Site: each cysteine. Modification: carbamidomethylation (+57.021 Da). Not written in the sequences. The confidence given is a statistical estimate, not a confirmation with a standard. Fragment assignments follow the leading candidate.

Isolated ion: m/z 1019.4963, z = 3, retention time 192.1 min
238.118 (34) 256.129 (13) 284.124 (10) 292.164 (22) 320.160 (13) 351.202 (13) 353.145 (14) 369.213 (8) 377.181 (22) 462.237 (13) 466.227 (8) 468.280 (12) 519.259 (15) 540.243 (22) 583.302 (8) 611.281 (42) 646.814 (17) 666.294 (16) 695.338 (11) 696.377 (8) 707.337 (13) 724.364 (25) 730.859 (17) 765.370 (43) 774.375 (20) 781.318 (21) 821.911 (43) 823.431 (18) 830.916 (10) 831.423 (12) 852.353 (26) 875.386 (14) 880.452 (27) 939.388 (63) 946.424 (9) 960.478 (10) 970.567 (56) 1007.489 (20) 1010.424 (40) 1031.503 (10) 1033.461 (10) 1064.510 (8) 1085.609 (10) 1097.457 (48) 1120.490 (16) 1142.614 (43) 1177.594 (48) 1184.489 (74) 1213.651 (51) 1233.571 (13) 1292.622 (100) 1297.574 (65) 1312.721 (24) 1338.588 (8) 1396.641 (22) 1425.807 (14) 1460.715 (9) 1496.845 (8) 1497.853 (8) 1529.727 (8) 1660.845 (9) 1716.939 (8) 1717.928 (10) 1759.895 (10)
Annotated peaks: 462.237 [y4], 519.259 [y5], 666.294 [y6], 781.318 [y7], 852.353 [y8], 939.388 [y9], 1010.424 [y10], 1097.457 [y11], 1184.489 [y12], 1297.574 [y13], 1396.641 [y14], 1007.489 [b10], 1064.510 [b11], 1177.594 [b12], 1292.622 [b13], 646.814 [b13++], 695.338 [b14++], 1460.715 [b15], 730.859 [b15++], 774.375 [b16++], 830.916 [b17++], 1759.895 [b18], 880.452 [b18++], 875.386 [y9-CH4SO], 946.424 [y10-CH4SO], 1033.461 [y11-CH4SO], 1120.490 [y12-CH4SO], 1233.571 [y13-CH4SO], 1529.727 [b16-H2O], 765.370 [b16-H2O++], 821.911 [b17-H2O++], 238.118 [int(PAS-H2O)], 256.129 [int(PAS)], 284.124 [int(DPA)], 369.213 [int(PASL)], 468.280 [int(PASLV)], 831.423 [b17++ 13C]
First choice: SAVANAEHNLGLDPASLVISSASADM[+15.9949]GPSMK
Match probability: 99%
Mods: oxidation on M26 | Formula: C127H210N36O47S2 | Precursor mass error: +2.6 ppm | Explained intensity: 66% | Backbone bonds with an ion: 18 of 30 | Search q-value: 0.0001

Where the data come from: Recorded for this sample: organism: Synechococcus; treatment: uninfected. Digestion of the proteins employed trypsin. Instrument: Q Exactive (fragmentation by HCD).